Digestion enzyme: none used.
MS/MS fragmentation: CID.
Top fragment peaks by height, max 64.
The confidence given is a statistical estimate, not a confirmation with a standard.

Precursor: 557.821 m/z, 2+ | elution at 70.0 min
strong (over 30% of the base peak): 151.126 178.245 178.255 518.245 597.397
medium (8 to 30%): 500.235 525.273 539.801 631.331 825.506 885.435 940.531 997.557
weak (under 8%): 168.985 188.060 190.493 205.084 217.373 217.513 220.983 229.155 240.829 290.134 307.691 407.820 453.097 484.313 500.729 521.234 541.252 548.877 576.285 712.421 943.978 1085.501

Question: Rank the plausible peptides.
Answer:
* KLLEIDIDGV (prob. 99%)

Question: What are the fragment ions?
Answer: 597.40 = b5; 518.25 = y5; 825.51 = b7; 631.33 = y6; 997.56 = b9; 500.24 = y5-H2O; 940.53 = b8; 712.42 = b6; 484.31 = b4; 290.13 = y3

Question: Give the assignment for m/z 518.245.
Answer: m/z 518.245 = y5; the last 5 residues (DIDGV), charge 1+.

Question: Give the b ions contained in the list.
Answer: b4, b5, b6, b7, b8 and b9.

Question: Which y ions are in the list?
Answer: y3, y5 and y6.

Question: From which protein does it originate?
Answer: DNA polymerase alpha catalytic subunit (POLA1, P09884), residues 1034 to 1043.